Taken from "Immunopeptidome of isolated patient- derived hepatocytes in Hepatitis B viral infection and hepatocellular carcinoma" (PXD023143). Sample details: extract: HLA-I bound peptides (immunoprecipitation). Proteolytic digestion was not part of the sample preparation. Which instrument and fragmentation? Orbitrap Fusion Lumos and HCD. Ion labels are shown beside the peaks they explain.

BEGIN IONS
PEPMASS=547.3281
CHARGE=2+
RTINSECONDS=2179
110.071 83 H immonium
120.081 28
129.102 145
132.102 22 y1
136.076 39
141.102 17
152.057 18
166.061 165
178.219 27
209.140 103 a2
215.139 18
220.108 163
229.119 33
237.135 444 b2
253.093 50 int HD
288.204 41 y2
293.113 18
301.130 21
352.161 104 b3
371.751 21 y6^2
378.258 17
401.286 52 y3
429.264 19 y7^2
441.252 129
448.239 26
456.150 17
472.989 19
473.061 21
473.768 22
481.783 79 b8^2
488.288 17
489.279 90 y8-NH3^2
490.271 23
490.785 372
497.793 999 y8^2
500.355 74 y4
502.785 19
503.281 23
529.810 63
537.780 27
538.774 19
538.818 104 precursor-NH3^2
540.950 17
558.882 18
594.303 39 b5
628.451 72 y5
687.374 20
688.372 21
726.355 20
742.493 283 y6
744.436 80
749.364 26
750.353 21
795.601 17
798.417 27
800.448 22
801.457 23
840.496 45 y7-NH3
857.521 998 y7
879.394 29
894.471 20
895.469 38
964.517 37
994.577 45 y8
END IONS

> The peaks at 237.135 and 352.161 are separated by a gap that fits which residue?
The gap amounts to 115.026; the matching residue is aspartate (D) at residue mass 115.027.

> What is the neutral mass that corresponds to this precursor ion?
First m/z − 1.00728, then × 2: 1092.642 Da.

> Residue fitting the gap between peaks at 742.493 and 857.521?
Between the peaks lies a gap of 115.028, matching aspartate (D), for which the residue mass is 115.027.

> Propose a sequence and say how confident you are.
VHDNKVLRI
Confidence: high, 99%